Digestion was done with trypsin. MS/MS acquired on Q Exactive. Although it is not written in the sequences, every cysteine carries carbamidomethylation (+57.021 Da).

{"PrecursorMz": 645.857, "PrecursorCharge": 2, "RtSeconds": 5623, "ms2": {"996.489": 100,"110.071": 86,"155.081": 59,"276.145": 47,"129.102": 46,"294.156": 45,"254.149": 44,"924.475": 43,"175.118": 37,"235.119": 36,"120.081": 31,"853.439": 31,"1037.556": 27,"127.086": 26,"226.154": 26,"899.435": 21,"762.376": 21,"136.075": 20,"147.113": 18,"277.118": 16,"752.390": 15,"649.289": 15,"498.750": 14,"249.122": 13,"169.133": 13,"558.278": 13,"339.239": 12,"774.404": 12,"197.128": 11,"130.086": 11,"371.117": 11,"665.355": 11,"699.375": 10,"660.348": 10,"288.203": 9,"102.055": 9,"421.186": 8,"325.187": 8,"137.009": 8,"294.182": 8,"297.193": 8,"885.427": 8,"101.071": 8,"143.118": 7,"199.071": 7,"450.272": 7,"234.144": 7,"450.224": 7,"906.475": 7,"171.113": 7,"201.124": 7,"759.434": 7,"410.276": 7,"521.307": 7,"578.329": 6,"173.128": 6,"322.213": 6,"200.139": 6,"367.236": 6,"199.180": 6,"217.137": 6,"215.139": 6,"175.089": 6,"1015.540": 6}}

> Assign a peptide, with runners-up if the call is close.
GPVLATSSGAGVFK
Confidence: confident, 99%

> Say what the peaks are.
{"155.081": "b2+", "129.102": "y1-H2O+", "254.149": "b3+", "924.475": "y10+", "120.081": "imm. F", "853.439": "y9+", "1037.556": "y11+", "127.086": "a2+", "226.154": "a3+", "147.113": "y1+", "752.390": "y8+", "339.239": "a4+", "130.086": "y1-NH3+", "665.355": "y7+", "294.182": "y2+", "450.272": "y4+", "906.475": "y10-H2O+", "521.307": "y5+", "578.329": "y6+", "367.236": "b4+"}
Probable second peptide in the scan: GVHPHIVEMDR (2+, m/z 645.33): y1+ 175.118, b3+ 294.156, y3+ 421.186, y6+ 762.376, y7+ 899.435, y8+ 996.489